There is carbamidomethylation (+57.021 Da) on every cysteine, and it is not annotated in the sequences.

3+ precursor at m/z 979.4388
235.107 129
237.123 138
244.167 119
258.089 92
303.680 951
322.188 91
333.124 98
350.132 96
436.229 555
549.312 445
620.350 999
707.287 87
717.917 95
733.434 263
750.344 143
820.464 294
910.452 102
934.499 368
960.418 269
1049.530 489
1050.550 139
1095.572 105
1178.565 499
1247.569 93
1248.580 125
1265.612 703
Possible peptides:
#1 MGSVSMNPGVFSFDSQSEDNSIALNFR (confidence 0.90)
Monoisotopic mass: 2935.3117 Da | Error: -5.8 ppm | Intensity explained: 75% | Bonds covered: 12 of 26 | Stretches of unproven order: M1-N7, P8-V10, F11-Q16, F26-R27
Labelled peaks: 235.11 -> internal FS | 258.09 -> b3-H2O | 322.19 -> y2 | 333.12 -> internal SMN | 350.13 -> internal SFD | 436.23 -> y3 | 549.31 -> y4 | 620.35 -> y5 | 707.29 -> b7 | 733.43 -> y6 | 820.46 -> y7 | 934.50 -> y8 | 960.42 -> b10 | 1049.53 -> y9 | 1178.57 -> y10 | 1248.58 -> y11-NH3 | 1265.61 -> y11

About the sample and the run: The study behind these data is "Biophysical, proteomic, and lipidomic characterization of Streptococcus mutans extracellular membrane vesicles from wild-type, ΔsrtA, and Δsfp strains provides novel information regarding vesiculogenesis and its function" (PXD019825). Sample from Streptococcus mutans serotype C. Streptococcus mutans wild type and deletion mutants of sortase A and the 4'-phosphopantetheinyl transferase Sfp were compared. These runs are the proteomes of cytoplasmic membrane preparations from each strain. The design tests how the gene deletions change the membrane proteome. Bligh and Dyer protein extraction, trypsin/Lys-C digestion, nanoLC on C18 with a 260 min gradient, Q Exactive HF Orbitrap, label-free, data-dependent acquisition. Recorded for this sample: material: cytoplasmic membrane; medium: Terleckyj defined medium; genotype: wild type. Enzymatic digestion was performed using trypsin. MS instrument: Q Exactive HF.